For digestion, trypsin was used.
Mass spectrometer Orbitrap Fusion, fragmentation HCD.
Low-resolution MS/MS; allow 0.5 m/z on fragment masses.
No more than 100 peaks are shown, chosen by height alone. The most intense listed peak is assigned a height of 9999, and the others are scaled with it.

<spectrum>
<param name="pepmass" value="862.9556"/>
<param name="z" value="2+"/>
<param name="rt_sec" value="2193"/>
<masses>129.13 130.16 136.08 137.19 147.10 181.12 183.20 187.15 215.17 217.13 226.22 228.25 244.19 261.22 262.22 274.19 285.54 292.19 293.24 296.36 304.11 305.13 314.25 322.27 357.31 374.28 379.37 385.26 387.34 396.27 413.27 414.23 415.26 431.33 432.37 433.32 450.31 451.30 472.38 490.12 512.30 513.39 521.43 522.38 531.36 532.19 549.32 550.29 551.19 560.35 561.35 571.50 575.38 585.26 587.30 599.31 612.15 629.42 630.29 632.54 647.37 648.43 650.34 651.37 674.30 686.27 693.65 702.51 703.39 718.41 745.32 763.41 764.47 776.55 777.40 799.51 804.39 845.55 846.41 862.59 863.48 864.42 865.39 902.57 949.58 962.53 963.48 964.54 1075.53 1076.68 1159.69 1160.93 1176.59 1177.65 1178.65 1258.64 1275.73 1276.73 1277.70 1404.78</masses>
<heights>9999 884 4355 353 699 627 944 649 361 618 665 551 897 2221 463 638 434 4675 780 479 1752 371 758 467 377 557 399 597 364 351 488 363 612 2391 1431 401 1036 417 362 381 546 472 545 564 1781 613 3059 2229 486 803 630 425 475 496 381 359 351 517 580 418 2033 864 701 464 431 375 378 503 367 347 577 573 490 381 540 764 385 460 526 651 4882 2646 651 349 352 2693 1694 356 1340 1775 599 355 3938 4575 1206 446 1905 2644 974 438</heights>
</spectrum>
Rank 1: ASYKVTLVSESEGLNK 0.99
Molecular formula: C75H125N19O27; Theoretical neutral mass: 1723.8992 Da; Cleavages seen: 12 of 15; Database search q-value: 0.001; Measured neutral mass: 1723.897 Da; Residues the ladder does not order: A1-Y3, V8-S9
Peak labels: 129.13 y1-H2O, 136.08 imm. Y, 1176.59 y11, 549.32 b5, 962.53 y9, 1276.73 b12-H2O, 431.33 y4, 261.22 y2, 647.37 y6, 1275.73 y12, 531.36 b5-H2O, 304.11 b3-H2O, 963.48 y9 iso1, 1075.53 y10, 450.31 b4, 244.19 y2-NH3, 648.43 y6 iso1, 560.35 y5, 650.34 b6, 147.10 y1, 532.19 b5-H2O iso1, 1159.69 y11-NH3, 763.41 b7, 374.28 y3, 521.43 a5, 846.41 y8-NH3, 413.27 y4-H2O, 322.27 b3, 632.54 b6-H2O, 451.30 b4 iso1, 776.55 y7, 357.31 y3-NH3, 949.58 b9